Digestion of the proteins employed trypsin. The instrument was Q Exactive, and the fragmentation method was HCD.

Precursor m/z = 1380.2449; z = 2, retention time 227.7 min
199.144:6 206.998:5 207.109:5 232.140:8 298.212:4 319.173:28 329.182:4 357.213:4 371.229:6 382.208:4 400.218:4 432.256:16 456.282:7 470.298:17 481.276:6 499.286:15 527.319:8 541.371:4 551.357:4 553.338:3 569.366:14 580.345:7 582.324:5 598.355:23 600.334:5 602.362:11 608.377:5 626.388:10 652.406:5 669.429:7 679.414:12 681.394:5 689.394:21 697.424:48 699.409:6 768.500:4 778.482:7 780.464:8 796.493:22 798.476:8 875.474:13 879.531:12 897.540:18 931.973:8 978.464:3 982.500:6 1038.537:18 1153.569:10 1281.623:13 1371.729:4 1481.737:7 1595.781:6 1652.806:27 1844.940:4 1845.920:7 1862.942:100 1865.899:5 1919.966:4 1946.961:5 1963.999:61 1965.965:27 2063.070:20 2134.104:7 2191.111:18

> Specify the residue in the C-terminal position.
Arginine (R).

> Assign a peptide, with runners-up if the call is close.
VVVTGLGAVTPIGNTVQDYWSGLISGR (confident)

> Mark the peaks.
232.14: y2 +GR, 319.17: y3 +S, 432.26: y4 +I, 602.36: y6 +GL, 689.39: y7 +S, 875.47: y8 +W, 1038.54: y9 +Y, 1153.57: y10 +D, 1281.62: y11 +Q, 1481.74: y13 +TV, 1595.78: y14 +N, 1652.81: y15 +G, 1862.94: y17 +PI, 931.97: y17^2+, 1964.00: y18 +T, 982.50: y18^2+, 2063.07: y19 +V, 2134.10: y20 +A, 2191.11: y21 +G, 199.14: b2 +VV, 298.21: b3 +V, 456.28: b5 +TG, 569.37: b6 +L, 626.39: b7 +G, 697.42: b8 +A, 796.49: b9 +V, 897.54: b10 +T, 1844.94: y17-18, 1845.92: y17-17, 1946.96: y18-17, 551.36: b6-18, 608.38: b7-18, 679.41: b8-18, 778.48: b9-18, 879.53: b10-18, 541.37: a6, 669.43: a8, 768.50: a9, 1371.73: precursor-17^2+, 329.18: int. TVQ, 357.21: int. VVTG, 371.23: int. VTGL, 382.21: int. PIGN, 582.32: int. PIGNTV

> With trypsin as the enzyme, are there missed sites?
No, none.

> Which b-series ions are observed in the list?
b2, b3, b5, b6, b7, b8, b9 and b10.

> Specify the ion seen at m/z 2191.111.
m/z: 2191.111 | Ion: y21 | Description: the last 21 residues (GAVTPIGNTVQDYWSGLISGR), charge 1+

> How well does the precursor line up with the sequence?
Using the theoretical m/z of 1380.2400, one obtains an error of +3.6 ppm.